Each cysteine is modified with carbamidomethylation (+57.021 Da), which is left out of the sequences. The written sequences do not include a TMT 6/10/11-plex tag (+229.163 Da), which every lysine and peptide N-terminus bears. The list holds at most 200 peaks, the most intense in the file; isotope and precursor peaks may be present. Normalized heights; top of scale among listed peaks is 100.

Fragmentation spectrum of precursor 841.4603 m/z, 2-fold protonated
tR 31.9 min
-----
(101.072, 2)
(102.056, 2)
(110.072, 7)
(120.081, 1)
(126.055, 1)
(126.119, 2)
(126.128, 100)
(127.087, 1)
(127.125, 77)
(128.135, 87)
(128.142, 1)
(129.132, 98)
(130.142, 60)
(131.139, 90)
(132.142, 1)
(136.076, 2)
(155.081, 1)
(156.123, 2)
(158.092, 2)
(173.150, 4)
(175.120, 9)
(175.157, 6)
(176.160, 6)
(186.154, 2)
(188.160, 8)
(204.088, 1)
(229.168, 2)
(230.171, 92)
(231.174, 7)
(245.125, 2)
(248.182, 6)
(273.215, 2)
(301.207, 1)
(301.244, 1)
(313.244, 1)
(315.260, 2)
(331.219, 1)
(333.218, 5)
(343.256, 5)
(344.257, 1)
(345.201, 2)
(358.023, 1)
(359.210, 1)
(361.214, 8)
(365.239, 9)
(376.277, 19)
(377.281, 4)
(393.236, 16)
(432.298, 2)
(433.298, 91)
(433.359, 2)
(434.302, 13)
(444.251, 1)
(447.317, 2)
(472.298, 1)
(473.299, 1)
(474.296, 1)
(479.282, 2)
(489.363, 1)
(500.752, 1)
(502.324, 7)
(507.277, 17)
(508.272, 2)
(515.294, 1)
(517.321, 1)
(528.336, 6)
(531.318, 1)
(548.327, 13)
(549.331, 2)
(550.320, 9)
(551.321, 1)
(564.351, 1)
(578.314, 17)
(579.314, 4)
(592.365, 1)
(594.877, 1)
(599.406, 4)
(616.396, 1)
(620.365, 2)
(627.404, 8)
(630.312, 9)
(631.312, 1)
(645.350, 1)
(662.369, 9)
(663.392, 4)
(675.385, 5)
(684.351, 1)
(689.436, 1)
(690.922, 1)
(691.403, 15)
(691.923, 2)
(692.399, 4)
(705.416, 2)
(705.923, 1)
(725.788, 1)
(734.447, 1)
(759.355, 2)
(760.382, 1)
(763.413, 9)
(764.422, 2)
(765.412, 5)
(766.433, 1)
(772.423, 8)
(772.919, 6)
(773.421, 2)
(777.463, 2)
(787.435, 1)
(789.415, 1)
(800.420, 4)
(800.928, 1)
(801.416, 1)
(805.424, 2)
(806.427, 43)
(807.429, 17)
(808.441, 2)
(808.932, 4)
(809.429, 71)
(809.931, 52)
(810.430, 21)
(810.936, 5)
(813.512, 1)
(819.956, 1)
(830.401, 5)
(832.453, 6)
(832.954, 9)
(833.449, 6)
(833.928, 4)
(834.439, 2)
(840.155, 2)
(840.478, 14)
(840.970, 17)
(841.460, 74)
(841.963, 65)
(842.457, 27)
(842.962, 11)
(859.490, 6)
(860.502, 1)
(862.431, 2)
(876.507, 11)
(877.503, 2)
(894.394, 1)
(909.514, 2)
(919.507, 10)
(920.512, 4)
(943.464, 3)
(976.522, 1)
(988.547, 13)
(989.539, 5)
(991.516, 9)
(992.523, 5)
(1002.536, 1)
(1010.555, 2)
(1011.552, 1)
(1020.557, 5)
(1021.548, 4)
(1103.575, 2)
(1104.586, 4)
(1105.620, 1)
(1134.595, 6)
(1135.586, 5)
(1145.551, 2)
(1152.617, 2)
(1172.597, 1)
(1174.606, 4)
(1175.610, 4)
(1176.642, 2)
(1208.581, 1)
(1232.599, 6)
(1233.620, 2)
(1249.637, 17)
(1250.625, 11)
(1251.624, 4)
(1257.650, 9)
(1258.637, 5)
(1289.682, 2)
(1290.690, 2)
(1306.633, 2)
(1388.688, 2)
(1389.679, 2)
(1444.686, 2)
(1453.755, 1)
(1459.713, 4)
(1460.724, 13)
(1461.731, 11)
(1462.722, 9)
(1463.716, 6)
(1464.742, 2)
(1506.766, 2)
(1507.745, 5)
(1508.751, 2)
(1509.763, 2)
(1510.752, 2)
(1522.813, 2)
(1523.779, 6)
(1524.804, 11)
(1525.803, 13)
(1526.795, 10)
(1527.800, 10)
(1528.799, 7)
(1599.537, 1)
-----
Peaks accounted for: 376.277 (y1); 433.298 (y2); 548.327 (y3); 662.369 (y4); 763.413 (y5); 876.507 (y6); 991.516 (y7); 1289.682 (y10); 645.350 (y10++); 393.236 (b1); 507.277 (b2); 578.314 (b3); 691.403 (b4); 806.427 (b5); 919.507 (b6); 1020.557 (b7); 1134.595 (b8); 1249.637 (b9); 1306.633 (b10); 859.490 (y6-NH3); 1002.536 (b7-H2O); 1232.599 (b9-NH3); 365.239 (a1); 479.282 (a2); 550.320 (a3); 832.453 (precursor-H2O++); 832.954 (precursor-NH3++); 841.460 (precursor++); 136.076 (Imm-Y); 230.171 (whole tag); 126.119 (reporter); 126.128 (reporter); 127.125 (reporter); 128.135 (reporter); 128.142 (reporter); 129.132 (reporter); 130.142 (reporter); 131.139 (reporter); 132.142 (reporter isotope); 231.174 (whole tag isotope); 377.281 (y1 isotope); 434.302 (y2 isotope); 549.331 (y3 isotope); 551.321 (a3 isotope); 579.314 (b3 isotope); 764.422 (y5 isotope); 807.429 (b5 isotope); 833.449 (precursor-NH3++ isotope); 841.963 (precursor++ isotope); 877.503 (y6 isotope); 920.512 (b6 isotope); 992.523 (y7 isotope); 1290.690 (y10 isotope)
Interpretation: YNALDLTNN(+0.98)GK
Estimated probability: 99%
Modified residues: deamidation on N9
Molecular formula: C68[13C]8H122N16[15N]2O24
Calculated mass: 1680.9088 Da
Precursor error: -1.7 ppm
Backbone bonds with an ion: 10 of 10
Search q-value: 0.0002
Organism: Homo sapiens
Observed mass: 1680.906 Da
Order not shown by the fragments: none

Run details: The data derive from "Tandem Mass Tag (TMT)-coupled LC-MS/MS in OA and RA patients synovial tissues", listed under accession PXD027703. The sample comes from Homo sapiens. Sample conditions: run type: fraction series; material: synovial tissue; mixed groups: rheumatoid arthritis pools and osteoarthritis pools; extract: high pH reversed-phase peptide fraction. Enzyme: trypsin. Fragmentation: HCD; instrument: Q Exactive.